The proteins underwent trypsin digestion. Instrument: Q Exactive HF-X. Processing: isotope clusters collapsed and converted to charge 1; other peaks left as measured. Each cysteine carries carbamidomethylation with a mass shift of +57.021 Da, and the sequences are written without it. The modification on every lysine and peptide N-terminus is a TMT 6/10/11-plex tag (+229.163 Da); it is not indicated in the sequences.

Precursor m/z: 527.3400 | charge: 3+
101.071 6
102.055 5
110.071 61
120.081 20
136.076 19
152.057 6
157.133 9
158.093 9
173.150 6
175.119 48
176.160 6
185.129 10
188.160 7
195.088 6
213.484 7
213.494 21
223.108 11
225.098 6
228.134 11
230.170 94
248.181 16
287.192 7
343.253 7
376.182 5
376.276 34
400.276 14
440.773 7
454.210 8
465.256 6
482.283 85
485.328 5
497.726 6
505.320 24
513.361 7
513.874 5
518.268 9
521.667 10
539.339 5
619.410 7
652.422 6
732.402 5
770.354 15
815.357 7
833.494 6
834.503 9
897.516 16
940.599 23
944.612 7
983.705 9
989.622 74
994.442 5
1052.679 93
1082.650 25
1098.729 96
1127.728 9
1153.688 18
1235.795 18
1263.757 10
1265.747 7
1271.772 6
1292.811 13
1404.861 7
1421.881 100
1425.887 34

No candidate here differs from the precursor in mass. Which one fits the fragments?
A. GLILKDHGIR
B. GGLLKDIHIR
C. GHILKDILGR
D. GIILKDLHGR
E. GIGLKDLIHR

GLILKDHGIR, choice A.

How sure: high
Interpreted peaks: 110.071 is H immonium | 158.093 is y1-NH3+ | 175.119 is y1+ | 230.170 is whole tag | 287.192 is b1+ | 400.276 is b2+ | 465.256 is y4-NH3+ | 482.283 is y4+ | 513.361 is b3+ | 521.667 is p-NH3+++ | 983.705 is b5+ | 1098.729 is b6+ | 1235.795 is b7+ | 1292.811 is b8+